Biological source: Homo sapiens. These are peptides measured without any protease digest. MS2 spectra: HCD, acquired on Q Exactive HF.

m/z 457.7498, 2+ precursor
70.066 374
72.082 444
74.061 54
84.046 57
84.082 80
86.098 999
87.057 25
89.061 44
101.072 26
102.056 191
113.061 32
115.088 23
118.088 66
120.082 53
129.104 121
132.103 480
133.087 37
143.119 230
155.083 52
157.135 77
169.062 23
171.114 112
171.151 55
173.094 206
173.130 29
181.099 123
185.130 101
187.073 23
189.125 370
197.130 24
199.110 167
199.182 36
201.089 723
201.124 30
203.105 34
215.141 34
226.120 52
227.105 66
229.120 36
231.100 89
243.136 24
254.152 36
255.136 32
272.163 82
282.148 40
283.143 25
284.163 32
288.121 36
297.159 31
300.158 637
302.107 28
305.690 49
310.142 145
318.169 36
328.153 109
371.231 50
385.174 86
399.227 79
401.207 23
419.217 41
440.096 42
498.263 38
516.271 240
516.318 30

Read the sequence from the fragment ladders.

The uncharged mass of the precursor at m/z 457.7498 (2+) is 913.485 Da.

Take water plus a proton (19.018) as the start and read the y series from the C-terminus:
y1 132.103: +113.085 = L/I
y2 189.125: +57.022 = G
y3 318.169: +129.044 = E
y4 419.217: +101.048 = T
y5 516.271: +97.054 = P
From the last y ion up to MH+: 398.22 = a gap that this step does not resolve

Here is the b series, read from the N-terminus and starting from a proton (1.007):
b2 201.089: +200.082 = perhaps A + E, or C + P (order unknown)
b3 300.158: +99.069 = V
b4 399.227: +99.069 = V

Together the steps give [gap 200.082]VVPTEGL, with each open stretch written as its mass. Leu and Ile weigh the same, so both are written L.

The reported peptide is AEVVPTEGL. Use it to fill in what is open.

200.082 Da is AE, whose residues add up to 200.080.
Total: 913.476 Da calculated, 913.485 Da from the precursor.

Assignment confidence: 99%
Peak identities: 70.066 (imm(P)) | 72.082 (imm(V)) | 74.061 (imm(T)) | 84.046 (imm(E-18)) | 86.098 (imm(L/I)) | 102.056 (imm(E)) | 132.103 (y1) | 169.062 (int EG-18) | 171.114 (y2-18) | 173.094 (a2) | 181.099 (int PT-18) | 187.073 (int EG) | 189.125 (y2) | 197.130 (int VP) | 199.110 (int PT) | 201.089 (b2) | 201.124 (int EV-28) | 203.105 (int TE-28) | 229.120 (int EV) | 231.100 (int TE) | 272.163 (a3) | 282.148 (b3-18) | 288.121 (int TEG) | 300.158 (b3) | 310.142 (int PTE-18) | 318.169 (y3) | 328.153 (int PTE) | 371.231 (a4) | 385.174 (int PTEG) | 399.227 (b4) | 401.207 (y4-18) | 419.217 (y4) | 498.263 (y5-18) | 516.271 (y5)